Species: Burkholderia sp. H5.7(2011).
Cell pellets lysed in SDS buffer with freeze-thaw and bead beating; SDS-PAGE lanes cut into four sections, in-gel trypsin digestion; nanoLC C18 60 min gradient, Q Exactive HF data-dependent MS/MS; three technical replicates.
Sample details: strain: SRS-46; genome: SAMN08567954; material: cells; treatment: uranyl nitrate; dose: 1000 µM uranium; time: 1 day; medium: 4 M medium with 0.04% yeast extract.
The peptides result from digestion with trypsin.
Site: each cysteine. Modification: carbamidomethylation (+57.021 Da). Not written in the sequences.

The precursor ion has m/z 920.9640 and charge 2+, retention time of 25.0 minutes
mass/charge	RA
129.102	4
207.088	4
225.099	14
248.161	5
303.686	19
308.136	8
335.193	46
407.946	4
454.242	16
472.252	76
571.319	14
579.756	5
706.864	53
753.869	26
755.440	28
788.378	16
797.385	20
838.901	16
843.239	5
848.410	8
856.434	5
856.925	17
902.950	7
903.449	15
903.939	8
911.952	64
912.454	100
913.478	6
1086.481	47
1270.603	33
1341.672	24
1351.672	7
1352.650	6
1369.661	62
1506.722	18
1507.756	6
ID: ELADSRNQGDALVHSTK (probable, 90%)
Mods: none; Chemical formula: C75H125N25O29; Calculated monoisotopic mass: 1839.9075 Da; Cleavages seen: 7 of 16; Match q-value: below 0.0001; Precursor neutral mass: 1839.913 Da; Order not fixed by the main ion series: L2-D4, S5-D10, A11-L12, T16-K17
Peak identities:
129.10,y1-H2O
207.09,internal HS-H2O
225.10,internal HS
248.16,y2
335.19,y3
454.24,y4-H2O
472.25,y4
571.32,y5
706.86,y13 2+
753.87,b14 2+
755.44,y7
788.38,b15-H2O 2+
797.39,b15 2+
838.90,b16-H2O 2+
856.43,y16 2+
911.95,parent-H2O 2+
912.45,parent-NH3 2+
1086.48,b10
1270.60,b12
1341.67,a13
1351.67,b13-H2O
1352.65,b13-NH3
1369.66,b13
1506.72,b14